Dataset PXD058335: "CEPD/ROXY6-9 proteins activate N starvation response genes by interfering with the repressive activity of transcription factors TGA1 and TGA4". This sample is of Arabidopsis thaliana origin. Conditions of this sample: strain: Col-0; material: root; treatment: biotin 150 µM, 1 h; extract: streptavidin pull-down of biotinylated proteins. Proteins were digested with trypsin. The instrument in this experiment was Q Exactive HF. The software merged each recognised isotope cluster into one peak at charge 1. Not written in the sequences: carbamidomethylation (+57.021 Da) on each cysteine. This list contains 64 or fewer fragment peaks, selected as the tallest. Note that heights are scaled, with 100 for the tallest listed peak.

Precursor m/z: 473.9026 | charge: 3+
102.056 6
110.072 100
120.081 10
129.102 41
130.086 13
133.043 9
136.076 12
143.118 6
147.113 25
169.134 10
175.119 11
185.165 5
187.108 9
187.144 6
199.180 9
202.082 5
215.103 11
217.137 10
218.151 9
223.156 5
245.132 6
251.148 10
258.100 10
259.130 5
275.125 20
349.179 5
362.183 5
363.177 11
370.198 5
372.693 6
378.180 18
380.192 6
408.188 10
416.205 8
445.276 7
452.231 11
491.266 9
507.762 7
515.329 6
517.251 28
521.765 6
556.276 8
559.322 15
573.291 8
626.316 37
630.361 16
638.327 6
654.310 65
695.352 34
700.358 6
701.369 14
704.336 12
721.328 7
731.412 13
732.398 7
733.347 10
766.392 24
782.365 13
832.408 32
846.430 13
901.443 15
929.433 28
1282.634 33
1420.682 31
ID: HHLEHAGFICAK (confident, 99%)
Formula: C63H94N20O16S
Mass error: -1.2 ppm
Matched intensity: 64%
Protein: Putative transcription elongation factor SPT5 homolog 1 (At4g08350, Q9STN3)
Protein positions: 636-647
Assignments:
102.056 6 immonium E
110.072 100 immonium H
120.081 10 immonium F
129.102 41 y1-H2O
130.086 13 y1-NH3
133.043 9 immonium C(cam)
136.076 12 unknown
143.118 6 unknown
147.113 25 y1
169.134 10 unknown
175.119 11 unknown
185.165 5 unknown
187.108 9 unknown
187.144 6 unknown
199.180 9 unknown
202.082 5 unknown
215.103 11 unknown
217.137 10 unknown
218.151 9 y2
223.156 5 HL-CO internal
245.132 6 unknown
251.148 10 HL internal
258.100 10 unknown
259.130 5 b4++
275.125 20 b2
349.179 5 unknown
362.183 5 HLE-H2O internal
363.177 11 b6++
370.198 5 b3-H2O
372.693 6 unknown
378.180 18 y3
380.192 6 HLE internal
408.188 10 unknown
416.205 8 unknown
445.276 7 unknown
452.231 11 y8++
491.266 9 y4
507.762 7 unknown
515.329 6 unknown
517.251 28 b4
521.765 6 b9++
556.276 8 unknown
559.322 15 unknown
573.291 8 y10++
626.316 37 a5
630.361 16 unknown
638.327 6 y5
654.310 65 b5
695.352 34 y6
700.358 6 unknown
701.369 14 unknown
704.336 12 unknown
721.328 7 unknown
731.412 13 unknown
732.398 7 unknown
733.347 10 unknown
766.392 24 y7
782.365 13 b7
832.408 32 unknown
846.430 13 unknown
901.443 15 a8
929.433 28 b8
1282.634 33 y11
1420.682 31 unknown